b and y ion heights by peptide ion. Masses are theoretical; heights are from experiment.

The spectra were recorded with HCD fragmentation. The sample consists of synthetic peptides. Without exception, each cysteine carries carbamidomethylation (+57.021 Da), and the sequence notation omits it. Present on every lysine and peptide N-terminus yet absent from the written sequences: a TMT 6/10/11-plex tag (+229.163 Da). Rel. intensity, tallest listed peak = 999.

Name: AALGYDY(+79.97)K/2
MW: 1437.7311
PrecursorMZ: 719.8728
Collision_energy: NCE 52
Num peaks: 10
301.207 999 b1+
372.244 689 b2+
376.276 130 y1+
449.201 10 y4++
485.328 150 b3+
542.350 120 b4+
619.305 60 y2+
705.413 10 b5+
734.332 20 y3+
820.440 50 b6+

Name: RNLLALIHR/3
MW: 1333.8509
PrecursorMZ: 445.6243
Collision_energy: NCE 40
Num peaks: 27
156.593 10 y2++
175.119 999 y1+
193.639 150 b1++
213.135 20 y3++
250.661 300 b2++
269.677 20 y4++
305.195 20 y5++
307.203 140 b3++
312.178 220 y2+
363.745 190 b4++
386.271 50 b1+
399.263 460 b5++
425.262 260 y3+
455.805 460 b6++
500.314 30 b2+
512.347 130 b7++
538.346 210 y4+
580.877 40 b8++
609.383 400 y5+
613.398 30 b3+
722.467 100 y6+
726.482 40 b4+
797.519 160 b5+
835.551 30 y7+
910.604 160 b6+
949.594 20 y8+
1023.688 40 b7+

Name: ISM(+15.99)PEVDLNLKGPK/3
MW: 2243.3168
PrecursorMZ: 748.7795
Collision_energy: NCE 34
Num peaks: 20
343.254 461 b1+
376.276 154 y1+
430.286 205 b2+
444.308 179 y4++
473.328 230 y2+
500.850 256 y5++
530.350 589 y3+
557.871 128 y6++
577.322 179 b3+
614.413 999 y7++
671.927 77 y8++
721.461 282 y9++
785.982 51 y10++
803.417 51 b5+
834.508 461 y11++
857.994 102 b11++
886.505 51 b12++
887.608 205 y4+
951.542 102 y13++
1017.512 102 b7+

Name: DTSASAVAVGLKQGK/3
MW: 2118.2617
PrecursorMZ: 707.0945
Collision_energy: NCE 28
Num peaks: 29
345.197 500 b1+
376.276 220 y1+
433.297 569 y2+
446.245 150 b2+
459.810 180 y4++
516.352 240 y5++
533.277 120 b3+
544.863 999 y6++
561.356 549 y3+
594.397 649 y7++
604.314 230 b4+
629.916 350 y8++
679.450 170 y9++
691.346 200 b5+
714.969 200 y10++
758.485 270 y11++
762.383 549 b6+
779.964 709 b12++
794.003 220 y12++
837.519 290 y13++
843.993 420 b13++
861.452 350 b7+
872.504 130 b14++
888.043 430 y14++
918.614 110 y4+
932.489 450 b8+
1031.557 160 b9+
1088.719 290 y6+
1258.825 120 y8+